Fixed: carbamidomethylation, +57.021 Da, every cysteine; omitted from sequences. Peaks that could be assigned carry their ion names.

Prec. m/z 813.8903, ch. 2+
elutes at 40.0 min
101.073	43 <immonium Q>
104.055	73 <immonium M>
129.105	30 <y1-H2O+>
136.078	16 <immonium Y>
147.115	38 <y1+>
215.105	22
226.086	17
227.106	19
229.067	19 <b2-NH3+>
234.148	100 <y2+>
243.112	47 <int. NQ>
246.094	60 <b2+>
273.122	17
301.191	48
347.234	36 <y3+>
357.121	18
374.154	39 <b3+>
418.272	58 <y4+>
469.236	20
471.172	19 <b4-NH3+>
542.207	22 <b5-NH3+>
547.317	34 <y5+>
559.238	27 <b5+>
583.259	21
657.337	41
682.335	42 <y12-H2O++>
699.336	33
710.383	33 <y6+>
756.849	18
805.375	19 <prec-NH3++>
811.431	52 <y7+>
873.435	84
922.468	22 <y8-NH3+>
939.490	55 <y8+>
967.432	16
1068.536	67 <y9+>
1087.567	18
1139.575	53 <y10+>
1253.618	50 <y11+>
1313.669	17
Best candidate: MNQNAEQTYEALSK, 0.99
Modified residues: none; Calculated mass: 1625.7355 Da; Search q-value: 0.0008; Organism: Brochothrix thermosphacta; Peptide ends: one end was not made by the enzyme

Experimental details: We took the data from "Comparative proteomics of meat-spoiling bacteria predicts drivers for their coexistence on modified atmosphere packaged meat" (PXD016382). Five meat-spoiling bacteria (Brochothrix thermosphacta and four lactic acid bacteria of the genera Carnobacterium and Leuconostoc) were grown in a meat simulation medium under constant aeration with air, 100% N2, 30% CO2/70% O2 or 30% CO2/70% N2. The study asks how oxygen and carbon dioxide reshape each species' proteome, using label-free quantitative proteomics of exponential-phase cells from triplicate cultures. The sample: material: bacterial cells; medium: meat simulation medium; time: exponential growth phase. Peptides were generated by digestion with trypsin. Acquisition: HCD on Q Exactive HF-X.